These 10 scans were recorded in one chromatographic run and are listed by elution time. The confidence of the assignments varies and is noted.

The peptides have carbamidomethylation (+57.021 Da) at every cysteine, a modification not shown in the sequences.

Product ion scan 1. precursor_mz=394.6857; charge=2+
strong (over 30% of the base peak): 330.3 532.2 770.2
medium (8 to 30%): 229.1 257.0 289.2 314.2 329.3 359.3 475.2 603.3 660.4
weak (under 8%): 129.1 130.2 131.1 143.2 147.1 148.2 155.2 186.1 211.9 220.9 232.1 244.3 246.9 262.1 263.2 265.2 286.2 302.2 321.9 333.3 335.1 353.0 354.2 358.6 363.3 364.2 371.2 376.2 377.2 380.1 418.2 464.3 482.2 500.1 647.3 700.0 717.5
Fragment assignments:
mz,ion
232.1,y2 +GR
289.2,y3 +G
418.2,y4 +E
475.2,y5 +G
532.2,y6 +G
603.3,y7 +A
660.4,y8 +G
359.3,y9++ +G
129.1,b2 +AG
186.1,b3 +G
257.0,b4 +A
314.2,b5 +G
371.2,b6 +G
500.1,b7 +E
482.2,b7-H2O
229.1,a4
286.2,a5
Call: AGGAGGEGGR (secure)
PTMs: none
Calculated mass: 787.3573 Da
Explained intensity: 61%
Neutral mass: 787.357 Da
Residues the ladder does not order: G9-R10

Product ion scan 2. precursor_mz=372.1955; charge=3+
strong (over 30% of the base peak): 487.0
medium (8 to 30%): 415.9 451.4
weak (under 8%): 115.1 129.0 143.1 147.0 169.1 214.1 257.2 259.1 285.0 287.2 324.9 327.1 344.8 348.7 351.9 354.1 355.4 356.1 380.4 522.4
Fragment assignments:
mz,ion
287.2,y6++
380.4,y8++ +AD
415.9,y9++ +A
451.4,y10++ +A
487.0,y11++ +A
324.9,y11+++
522.4,y12++ +A
143.1,b2 +AA
285.0,b4 +AA
356.1,b5 +A
Call: AAAAAADGAGGRR (secure)
PTMs: none
Calculated mass: 1113.5639 Da
Explained intensity: 89%
Neutral mass: 1113.565 Da
Residues the ladder does not order: A6-D7, G8-R13

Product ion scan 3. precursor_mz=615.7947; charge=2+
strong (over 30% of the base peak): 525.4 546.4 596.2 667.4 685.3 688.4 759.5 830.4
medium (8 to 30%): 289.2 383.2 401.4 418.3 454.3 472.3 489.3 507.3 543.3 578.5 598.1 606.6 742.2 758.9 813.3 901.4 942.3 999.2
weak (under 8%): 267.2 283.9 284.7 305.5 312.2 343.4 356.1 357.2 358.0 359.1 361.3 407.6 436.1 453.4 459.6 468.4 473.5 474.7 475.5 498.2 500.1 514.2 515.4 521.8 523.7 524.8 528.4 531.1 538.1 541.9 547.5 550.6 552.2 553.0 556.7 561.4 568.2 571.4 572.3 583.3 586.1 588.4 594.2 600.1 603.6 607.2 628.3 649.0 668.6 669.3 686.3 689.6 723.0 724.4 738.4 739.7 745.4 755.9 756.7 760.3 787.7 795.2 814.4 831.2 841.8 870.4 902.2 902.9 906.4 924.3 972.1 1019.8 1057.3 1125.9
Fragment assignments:
mz,ion
289.2,y3 +GGR
418.3,y4 +E
489.3,y5 +A
546.4,y6 +G
688.4,y8 +AA
759.5,y9 +A
830.4,y10 +A
901.4,y11 +A
401.4,b6
472.3,b7 +A
543.3,b8 +A
685.3,b10 +AA
742.2,b11 +G
813.3,b12 +A
942.3,b13 +E
528.4,y6-H2O
578.5,y15-H2O++
312.2,b5-H2O
383.2,b6-H2O
454.3,b7-H2O
596.2,b9-H2O
667.4,b10-H2O
724.4,b11-H2O
473.5,b7 M+1
547.5,y6 M+1
668.6,b10-H2O M+1
686.3,b10 M+1
689.6,y8 M+1
760.3,y9 M+1
814.4,b12 M+1
831.2,y10 M+1
902.2,y11 M+1
Call: GGSGAAAAAAGAEGGR (secure)
PTMs: none
Calculated mass: 1229.5749 Da
Explained intensity: 68%
Neutral mass: 1229.575 Da
Residues the ladder does not order: G1-A5, G14-R16

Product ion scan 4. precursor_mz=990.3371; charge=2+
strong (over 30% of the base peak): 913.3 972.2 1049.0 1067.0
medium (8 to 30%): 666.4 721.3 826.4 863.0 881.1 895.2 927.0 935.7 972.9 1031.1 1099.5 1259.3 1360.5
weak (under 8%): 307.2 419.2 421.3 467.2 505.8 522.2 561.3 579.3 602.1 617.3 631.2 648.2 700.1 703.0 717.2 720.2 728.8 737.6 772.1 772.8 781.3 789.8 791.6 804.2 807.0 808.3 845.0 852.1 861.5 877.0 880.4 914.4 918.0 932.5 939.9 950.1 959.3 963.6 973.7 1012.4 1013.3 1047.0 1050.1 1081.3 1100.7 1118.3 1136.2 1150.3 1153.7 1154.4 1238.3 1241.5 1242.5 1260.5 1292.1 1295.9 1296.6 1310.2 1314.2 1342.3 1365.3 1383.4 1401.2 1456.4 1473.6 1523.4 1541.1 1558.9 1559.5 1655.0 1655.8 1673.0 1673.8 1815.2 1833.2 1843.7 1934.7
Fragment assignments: none
Call: unknown
Neutral mass: 1978.660 Da

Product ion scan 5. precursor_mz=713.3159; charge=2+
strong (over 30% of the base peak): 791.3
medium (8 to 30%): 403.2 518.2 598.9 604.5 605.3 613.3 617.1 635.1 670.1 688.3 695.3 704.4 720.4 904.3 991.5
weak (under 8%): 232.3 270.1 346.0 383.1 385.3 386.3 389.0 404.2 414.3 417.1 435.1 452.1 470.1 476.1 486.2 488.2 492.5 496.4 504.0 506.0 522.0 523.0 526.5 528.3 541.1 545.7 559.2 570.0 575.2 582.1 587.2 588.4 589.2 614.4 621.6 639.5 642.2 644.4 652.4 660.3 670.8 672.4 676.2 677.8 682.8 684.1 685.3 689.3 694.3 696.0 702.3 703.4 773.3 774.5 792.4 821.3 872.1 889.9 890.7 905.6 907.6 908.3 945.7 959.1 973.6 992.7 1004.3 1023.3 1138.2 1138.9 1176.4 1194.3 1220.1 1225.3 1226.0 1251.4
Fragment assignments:
mz,ion
232.3,y2 +GR
346.0,y3 +N
403.2,y4 +G
518.2,y5 +D
605.3,y6 +S
720.4,y7 +N(+0.98)
791.3,y8 +A
904.3,y9 +I
991.5,y10 +S
570.0,y11++ +F
613.3,y12++ +S
677.8,y13++ +E
435.1,b4
635.1,b6 +SI
821.3,b8 +AN(+0.98)
908.3,b9 +S
1023.3,b10 +D
386.3,y4-NH3
702.3,y7-H2O
703.4,y7-NH3
773.3,y8-H2O
973.6,y10-H2O
604.5,y12-H2O++
417.1,b4-H2O
617.1,b6-H2O
688.3,b7-H2O
704.4,precursor-H2O++
404.2,y4 M+1
689.3,b7-H2O M+1
774.5,y8-H2O M+1
792.4,y8 M+1
Call: AESFSIAN(+0.98)SDGNGR (secure)
PTMs: deamidation on N8
Calculated mass: 1424.6168 Da
Explained intensity: 68%
Neutral mass: 1424.617 Da
Residues the ladder does not order: G13-R14

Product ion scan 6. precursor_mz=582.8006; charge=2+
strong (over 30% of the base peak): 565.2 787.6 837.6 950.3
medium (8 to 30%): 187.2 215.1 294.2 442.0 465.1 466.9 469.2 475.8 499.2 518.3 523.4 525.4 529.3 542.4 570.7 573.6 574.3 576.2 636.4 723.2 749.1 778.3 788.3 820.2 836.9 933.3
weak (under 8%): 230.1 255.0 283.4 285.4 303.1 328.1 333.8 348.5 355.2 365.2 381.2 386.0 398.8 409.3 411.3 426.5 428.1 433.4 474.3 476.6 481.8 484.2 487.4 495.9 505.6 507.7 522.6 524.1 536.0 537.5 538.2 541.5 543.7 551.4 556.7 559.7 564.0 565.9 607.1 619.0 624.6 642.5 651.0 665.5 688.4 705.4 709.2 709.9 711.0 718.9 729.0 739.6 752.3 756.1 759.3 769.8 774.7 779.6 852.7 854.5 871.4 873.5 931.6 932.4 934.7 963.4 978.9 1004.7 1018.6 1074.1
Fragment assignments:
mz,ion
294.2,y2 +M(+15.99)K
636.4,y5 +IND
723.2,y6 +S
837.6,y7 +N
950.3,y8 +I
475.8,y8++
215.1,b2 +TL
328.1,b3 +I
442.0,b4 +N
529.3,b5 +S
871.4,b8 +IND
1018.6,b9 +M(+15.99)
705.4,y6-H2O
933.3,y8-NH3
466.9,y8-H2O++
187.2,a2
523.4,y4 or y9-H2O++
573.6,precursor-H2O++
Call: TLINSINDM(+15.99)K (secure)
PTMs: oxidation on M9
Calculated mass: 1163.5856 Da
Explained intensity: 41%
Neutral mass: 1163.587 Da
Residues the ladder does not order: T1-L2, I6-D8

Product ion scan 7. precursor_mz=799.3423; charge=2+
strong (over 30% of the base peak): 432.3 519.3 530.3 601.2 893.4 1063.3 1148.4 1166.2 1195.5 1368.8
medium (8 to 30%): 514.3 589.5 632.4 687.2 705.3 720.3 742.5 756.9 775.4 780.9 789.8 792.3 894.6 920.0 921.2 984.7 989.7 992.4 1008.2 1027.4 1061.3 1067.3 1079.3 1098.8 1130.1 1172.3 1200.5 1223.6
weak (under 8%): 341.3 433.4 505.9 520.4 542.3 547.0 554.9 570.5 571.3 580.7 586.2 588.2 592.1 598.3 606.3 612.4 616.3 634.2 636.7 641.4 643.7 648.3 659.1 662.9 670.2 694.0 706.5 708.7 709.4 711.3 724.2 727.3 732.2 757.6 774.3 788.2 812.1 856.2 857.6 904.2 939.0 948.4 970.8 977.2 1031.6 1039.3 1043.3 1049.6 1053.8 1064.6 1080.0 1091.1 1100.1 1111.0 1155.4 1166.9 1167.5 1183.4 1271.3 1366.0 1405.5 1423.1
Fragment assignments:
mz,ion
432.3,y3 +PCR
519.3,y4 +S
632.4,y5 +L
792.3,y6 +C
893.4,y7 +T
992.4,y8 +V
1063.3,y9 +A
1223.6,y10 +C
720.3,y12++ +N(+0.98)T
606.3,b6
705.3,b7 +V
1079.3,b10 +TCL
774.3,y6-H2O
775.4,y6-NH3
588.2,b6-H2O
687.2,b7-H2O
788.2,b8-H2O
948.4,b9-H2O
1148.4,b11-H2O
433.4,y3 M+1
520.4,y4 M+1
894.6,y7 M+1
Call: SAN(+0.98)TCAVTCLSPCR (secure)
PTMs: deamidation on N3
Calculated mass: 1596.6694 Da
Explained intensity: 43%
Neutral mass: 1596.670 Da
Residues the ladder does not order: S1-A2, N3-T4, P12-R14

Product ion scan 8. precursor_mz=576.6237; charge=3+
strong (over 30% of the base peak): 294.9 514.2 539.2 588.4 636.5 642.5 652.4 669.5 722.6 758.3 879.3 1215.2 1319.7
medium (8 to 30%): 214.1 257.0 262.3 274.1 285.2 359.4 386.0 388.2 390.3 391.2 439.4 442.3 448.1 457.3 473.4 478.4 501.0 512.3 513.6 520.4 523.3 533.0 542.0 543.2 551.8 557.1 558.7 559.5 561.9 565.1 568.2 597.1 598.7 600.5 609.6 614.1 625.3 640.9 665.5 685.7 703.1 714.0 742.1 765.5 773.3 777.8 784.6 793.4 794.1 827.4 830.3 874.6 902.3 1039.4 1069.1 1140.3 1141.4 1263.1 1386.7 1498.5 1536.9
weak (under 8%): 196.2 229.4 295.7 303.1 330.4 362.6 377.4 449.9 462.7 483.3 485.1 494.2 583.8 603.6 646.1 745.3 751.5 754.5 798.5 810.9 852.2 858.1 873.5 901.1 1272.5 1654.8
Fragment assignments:
mz,ion
303.1,y2 +QR
457.3,y4 +PG
229.4,y4++
514.2,y5 +G
642.5,y6 +Q
386.0,y7++ +Q
827.4,y8 +G
449.9,y9++ +A
478.4,y10++ +G
551.8,y11++ +F
665.5,y14++ +LGG
1386.7,y15 +G
722.6,y16++ +G
758.3,y17++ +A
793.4,y18++ +A
214.1,b3 +AAA
512.3,b7
773.3,b10 +GGF
830.3,b11 +G
636.5,b16++
625.3,y6-NH3
196.2,b3-H2O
494.2,b7-H2O
442.3,b12-H2O++
Call: AAAAGGLGGFGAGQQGPGQR (secure)
PTMs: none
Calculated mass: 1726.8499 Da
Explained intensity: 28%
Neutral mass: 1726.849 Da
Residues the ladder does not order: P17-G18, Q19-R20

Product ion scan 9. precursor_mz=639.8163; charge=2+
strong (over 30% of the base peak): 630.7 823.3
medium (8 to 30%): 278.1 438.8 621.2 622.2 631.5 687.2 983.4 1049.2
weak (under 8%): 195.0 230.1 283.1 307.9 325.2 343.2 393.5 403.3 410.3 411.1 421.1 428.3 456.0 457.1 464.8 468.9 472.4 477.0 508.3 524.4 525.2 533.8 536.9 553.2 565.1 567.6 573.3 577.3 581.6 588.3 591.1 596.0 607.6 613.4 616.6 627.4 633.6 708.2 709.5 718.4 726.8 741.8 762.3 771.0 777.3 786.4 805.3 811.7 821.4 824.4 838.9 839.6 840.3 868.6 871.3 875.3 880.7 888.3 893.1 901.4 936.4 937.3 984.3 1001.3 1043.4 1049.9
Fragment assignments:
mz,ion
278.1,y2 +MK
621.2,y5 +IN(+0.98)D
708.2,y6 +S
823.3,y7 +N(+0.98)
936.4,y8 +I
468.9,y8++
525.2,y9++ +L
230.1,b2 +QT
1001.3,b9
805.3,y7-H2O
325.2,b3-H2O
553.2,b5-H2O
983.4,b9-H2O
630.7,precursor-H2O++
824.4,y7 M+1
937.3,y8 M+1
Call: QTLIN(+0.98)SIN(+0.98)DMK (secure)
PTMs: deamidation on N5 and deamidation on N8
Calculated mass: 1277.6173 Da
Explained intensity: 55%
Neutral mass: 1277.618 Da
Residues the ladder does not order: Q1-T2, I7-D9, M10-K11

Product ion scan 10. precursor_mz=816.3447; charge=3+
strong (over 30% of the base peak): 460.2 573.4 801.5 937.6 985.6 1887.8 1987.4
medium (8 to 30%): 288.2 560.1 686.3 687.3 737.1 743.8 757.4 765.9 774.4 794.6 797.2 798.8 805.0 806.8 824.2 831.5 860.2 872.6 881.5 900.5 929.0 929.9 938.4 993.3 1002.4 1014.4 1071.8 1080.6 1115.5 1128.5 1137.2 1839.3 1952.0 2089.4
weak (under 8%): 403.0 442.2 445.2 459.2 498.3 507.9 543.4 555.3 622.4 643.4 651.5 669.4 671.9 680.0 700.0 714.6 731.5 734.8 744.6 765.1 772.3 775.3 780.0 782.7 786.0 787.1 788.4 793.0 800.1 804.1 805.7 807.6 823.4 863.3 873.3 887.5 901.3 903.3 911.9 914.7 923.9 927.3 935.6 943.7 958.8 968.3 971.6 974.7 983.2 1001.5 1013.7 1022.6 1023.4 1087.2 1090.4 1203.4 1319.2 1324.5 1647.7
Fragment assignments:
mz,ion
288.2,y2 +LR
403.0,y3 +D
460.2,y4 +G
573.4,y5 +L
686.3,y6 +I
801.5,y7 +D
900.5,y8 +V
1014.4,y9 +N
507.9,y9++
1128.5,y10 +N
622.4,y11++ +D
737.1,y13++ +DN
794.6,y14++ +D
887.5,y16++ +GQ(+0.98)
1887.8,y17 +N
1002.4,y18++ +D
445.2,b4
560.1,b5 +D
860.2,b8 +NGQ(+0.98)
1090.4,b10 +DD
1319.2,b12 +ND
774.4,b14++ +NN
824.2,b15++ +V
881.5,b16++ +D
937.6,b17++ +I
1080.6,b20++ +LGD
1137.2,b21++ +L
442.2,y4-H2O
555.3,y5-H2O
669.4,y6-NH3
929.0,b17-H2O++
985.6,b18-H2O++
993.3,y18-H2O++ or y18-NH3++
1071.8,b20-H2O++ or b20-NH3++
901.3,y8 M+1
Call: DNQSDNGQ(+0.98)DDNDNNVDILGDLR (uncertain) or DNQSDN(+0.98)GQDDNDNNVDILGDLR (outside chance) or DNQSDNGQDDN(+0.98)DNNVDILGDLR (outside chance)
Neutral mass: 2446.012 Da

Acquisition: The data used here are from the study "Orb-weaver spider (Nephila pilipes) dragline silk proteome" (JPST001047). This sample is of Nephila pilipes origin. The sample: material: dragline silk. Digested with trypsin. The peptides were measured on LTQ Orbitrap. Fragment m/z values are accurate only to about 0.5.